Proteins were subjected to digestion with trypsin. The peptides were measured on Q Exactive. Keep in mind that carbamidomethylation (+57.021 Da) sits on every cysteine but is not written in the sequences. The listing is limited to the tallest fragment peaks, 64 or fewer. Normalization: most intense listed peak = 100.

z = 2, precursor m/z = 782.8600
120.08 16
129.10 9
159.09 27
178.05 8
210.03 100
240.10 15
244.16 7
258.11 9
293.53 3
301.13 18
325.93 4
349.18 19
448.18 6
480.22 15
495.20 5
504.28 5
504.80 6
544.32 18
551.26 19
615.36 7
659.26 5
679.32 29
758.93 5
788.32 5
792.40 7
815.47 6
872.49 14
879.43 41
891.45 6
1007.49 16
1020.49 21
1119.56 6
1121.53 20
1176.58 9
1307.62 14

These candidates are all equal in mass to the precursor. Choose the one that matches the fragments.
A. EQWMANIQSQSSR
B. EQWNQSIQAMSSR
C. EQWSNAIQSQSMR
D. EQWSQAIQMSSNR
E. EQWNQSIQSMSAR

B
Matched b and y ions by option: 4 for A, 10 for B, 3 for C, 3 for D and 8 for E.

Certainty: very strong
Peaks accounted for: Imm-W (159.09) | b2-H2O (240.10) | b2 (258.11) | int WN (301.13) | y3 (349.18) | y4 (480.22) | y5 (551.26) | y6 (679.32) | y7 (792.40) | y8 (879.43) | y9 (1007.49) | y10 (1121.53) | y11 (1307.62)